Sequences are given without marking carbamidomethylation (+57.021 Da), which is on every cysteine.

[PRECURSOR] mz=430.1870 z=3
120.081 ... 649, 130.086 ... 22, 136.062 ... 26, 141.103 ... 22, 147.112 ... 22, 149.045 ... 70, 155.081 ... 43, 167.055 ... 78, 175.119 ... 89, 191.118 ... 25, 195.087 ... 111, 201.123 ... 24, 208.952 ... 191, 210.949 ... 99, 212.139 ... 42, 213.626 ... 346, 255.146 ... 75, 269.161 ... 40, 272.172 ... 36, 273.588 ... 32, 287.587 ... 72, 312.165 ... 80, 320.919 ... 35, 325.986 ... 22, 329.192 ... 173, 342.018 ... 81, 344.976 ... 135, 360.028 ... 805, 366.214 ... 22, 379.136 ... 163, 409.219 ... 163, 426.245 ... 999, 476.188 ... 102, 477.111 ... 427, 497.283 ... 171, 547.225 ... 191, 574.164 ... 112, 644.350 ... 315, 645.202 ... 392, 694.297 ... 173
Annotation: 426.25 = y4, 120.08 = Imm-F, 477.11 = b4, 645.20 = b6, 213.63 = y4^2, 644.35 = y6, 547.23 = b6-98, 329.19 = y3, 694.30 = b7-98, 497.28 = y5, 409.22 = y4-17, 379.14 = b4-98, 574.16 = b5, 195.09 = b2, 476.19 = b5-98, 175.12 = y1, 312.17 = y3-17, 255.15 = y2-17, 287.59 = b5^2, 155.08 = int(PG), 272.17 = y2
Proposed sequence: HGS[+79.9663]DPAFAPGPR
Match confidence: firm
Modified residues: phosphorylation on S3 | Error: -0.4 ppm | Backbone bonds with an ion: 9 of 11 | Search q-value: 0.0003 | Organism: Homo sapiens | Observed mass: 1287.539 Da

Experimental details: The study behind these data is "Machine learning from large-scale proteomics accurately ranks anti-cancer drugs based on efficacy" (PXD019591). Sample: Homo sapiens. Experimental condition: material: cancer cell line. Proteins were digested with trypsin. The mass spectrometer was Q Exactive Plus.